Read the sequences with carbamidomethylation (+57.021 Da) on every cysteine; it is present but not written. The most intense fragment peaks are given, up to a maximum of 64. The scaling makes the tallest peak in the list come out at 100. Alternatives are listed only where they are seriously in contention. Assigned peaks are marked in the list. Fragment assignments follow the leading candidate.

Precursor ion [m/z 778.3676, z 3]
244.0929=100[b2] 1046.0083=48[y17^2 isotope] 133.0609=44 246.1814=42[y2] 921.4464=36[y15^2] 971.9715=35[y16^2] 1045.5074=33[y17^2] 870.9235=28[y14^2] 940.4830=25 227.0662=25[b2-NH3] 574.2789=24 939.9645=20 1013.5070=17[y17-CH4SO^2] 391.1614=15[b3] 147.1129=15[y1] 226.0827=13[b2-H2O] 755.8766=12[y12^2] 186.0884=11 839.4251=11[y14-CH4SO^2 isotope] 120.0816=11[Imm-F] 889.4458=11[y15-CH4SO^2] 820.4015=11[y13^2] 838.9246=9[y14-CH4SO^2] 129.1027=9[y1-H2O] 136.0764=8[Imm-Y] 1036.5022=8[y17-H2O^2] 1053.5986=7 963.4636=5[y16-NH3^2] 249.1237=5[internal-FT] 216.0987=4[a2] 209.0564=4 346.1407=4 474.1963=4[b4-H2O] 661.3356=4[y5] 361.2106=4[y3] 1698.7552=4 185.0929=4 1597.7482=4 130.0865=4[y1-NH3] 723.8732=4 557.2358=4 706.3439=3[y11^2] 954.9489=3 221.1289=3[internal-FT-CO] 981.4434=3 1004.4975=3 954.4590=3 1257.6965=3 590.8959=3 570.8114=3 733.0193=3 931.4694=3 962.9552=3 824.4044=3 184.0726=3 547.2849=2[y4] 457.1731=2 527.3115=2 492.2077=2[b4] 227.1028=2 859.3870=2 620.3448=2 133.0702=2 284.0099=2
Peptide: DQFTTTEVNM[+15.9949]ARVYNWDVK
Confidence: 99%
Matched intensity: 72%
Source protein: Prefoldin subunit 3 (VBP1, P61758)
Protein positions: 167-185
Species: Homo sapiens
Measured neutral mass: 2332.081 Da

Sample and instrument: Sample from Homo sapiens. The enzyme used for digestion was trypsin. Fragmentation = HCD.